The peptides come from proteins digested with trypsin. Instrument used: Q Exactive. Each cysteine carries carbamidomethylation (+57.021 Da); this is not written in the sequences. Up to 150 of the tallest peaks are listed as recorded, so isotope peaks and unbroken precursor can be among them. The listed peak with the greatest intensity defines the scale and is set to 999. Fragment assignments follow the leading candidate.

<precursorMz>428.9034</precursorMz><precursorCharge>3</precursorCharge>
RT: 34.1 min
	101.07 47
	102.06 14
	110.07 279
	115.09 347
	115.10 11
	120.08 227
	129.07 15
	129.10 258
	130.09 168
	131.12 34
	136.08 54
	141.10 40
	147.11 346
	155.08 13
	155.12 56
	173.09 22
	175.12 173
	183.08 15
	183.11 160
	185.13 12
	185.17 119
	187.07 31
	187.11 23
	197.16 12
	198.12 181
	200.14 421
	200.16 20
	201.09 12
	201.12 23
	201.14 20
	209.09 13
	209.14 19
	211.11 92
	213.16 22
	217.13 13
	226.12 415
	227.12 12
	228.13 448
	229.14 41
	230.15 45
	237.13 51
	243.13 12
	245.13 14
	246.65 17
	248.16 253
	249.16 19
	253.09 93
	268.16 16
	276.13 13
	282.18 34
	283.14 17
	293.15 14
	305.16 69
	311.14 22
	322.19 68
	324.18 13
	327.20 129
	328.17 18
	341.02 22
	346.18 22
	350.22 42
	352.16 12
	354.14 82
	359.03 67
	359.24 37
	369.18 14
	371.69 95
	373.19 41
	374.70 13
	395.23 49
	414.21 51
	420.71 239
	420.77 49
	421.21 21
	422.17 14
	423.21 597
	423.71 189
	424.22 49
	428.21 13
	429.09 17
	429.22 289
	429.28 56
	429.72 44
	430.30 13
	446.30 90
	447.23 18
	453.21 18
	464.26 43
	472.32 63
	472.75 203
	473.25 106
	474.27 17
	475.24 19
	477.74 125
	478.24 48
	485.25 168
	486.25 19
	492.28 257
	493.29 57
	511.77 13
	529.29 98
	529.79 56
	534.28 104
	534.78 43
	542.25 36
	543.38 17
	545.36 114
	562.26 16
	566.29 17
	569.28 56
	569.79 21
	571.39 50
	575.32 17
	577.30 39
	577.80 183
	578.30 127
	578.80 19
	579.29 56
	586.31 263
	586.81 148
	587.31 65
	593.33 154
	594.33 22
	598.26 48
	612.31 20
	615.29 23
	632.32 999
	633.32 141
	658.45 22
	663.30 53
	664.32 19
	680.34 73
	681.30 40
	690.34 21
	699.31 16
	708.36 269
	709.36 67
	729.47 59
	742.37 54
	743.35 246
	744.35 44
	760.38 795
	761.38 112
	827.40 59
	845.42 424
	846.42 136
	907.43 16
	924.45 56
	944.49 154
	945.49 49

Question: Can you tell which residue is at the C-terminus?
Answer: K = lysine.

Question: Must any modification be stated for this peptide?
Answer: No, there is none to report.

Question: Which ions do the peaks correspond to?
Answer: 423.21 -> y7^2+, 228.13 -> b2, 845.42 -> y7, 200.14 -> a2, 147.11 -> y1, 110.07 -> immonium H, 708.36 -> y6, 586.31 -> y10^2+, 129.10 -> y1-18, 492.28 -> y4, 248.16 -> y2, 120.08 -> immonium F, 472.75 -> y8^2+, 423.71 -> y7^2+ 13C, 577.80 -> y10-17^2+, 130.09 -> y1-17, 944.49 -> y8, 593.33 -> y5, 586.81 -> y10^2+ 13C, 846.42 -> y7 13C, 327.20 -> NLV internal, 578.30 -> y10-17^2+ 13C, 185.17 -> LV-28 internal, 473.25 -> y8^2+ 13C, 529.29 -> y9^2+, 253.09 -> HD internal, 211.11 -> b2-17, 354.14 -> HDT internal, 709.36 -> y6 13C, 587.31 -> y10^2+ 13C2, 827.40 -> y7-18, 493.29 -> y4 13C, 529.79 -> y9^2+ 13C, 237.13 -> VH internal, 414.21 -> y7-18^2+, 424.22 -> y7^2+ 13C2, 945.49 -> y8 13C, 395.23 -> y3, 230.15 -> y2-18, 464.26 -> NLVH internal, 350.22 -> LVH internal, 229.14 -> b2 13C, 577.30 -> y10-18^2+, 213.16 -> LV internal, 594.33 -> y5 13C, 346.18 -> TPF internal, 690.34 -> y6-18, 209.14 -> VH-28 internal, 578.80 -> y10-17^2+ 13C2, 249.16 -> y2 13C, 453.21 -> VHDT internal, 328.17 -> TPF-18 internal, 474.27 -> y4-18, 575.32 -> y5-18, 246.65 -> y4^2+, 245.13 -> PF internal, 217.13 -> PF-28 internal, 352.16 -> VHD internal

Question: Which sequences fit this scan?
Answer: {"INLVHDTPFTK": 0.99}

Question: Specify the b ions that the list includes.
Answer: b2.

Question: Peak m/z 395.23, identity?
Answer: m/z 395.23: y3, the last 3 residues (FTK), charge 1+.

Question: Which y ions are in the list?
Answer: y1, y2, y3, y4, y5, y6, y7, y8, y9 and y10.

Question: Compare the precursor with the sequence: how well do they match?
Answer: Calculation gives m/z 428.9031, hence an error of +0.8 ppm.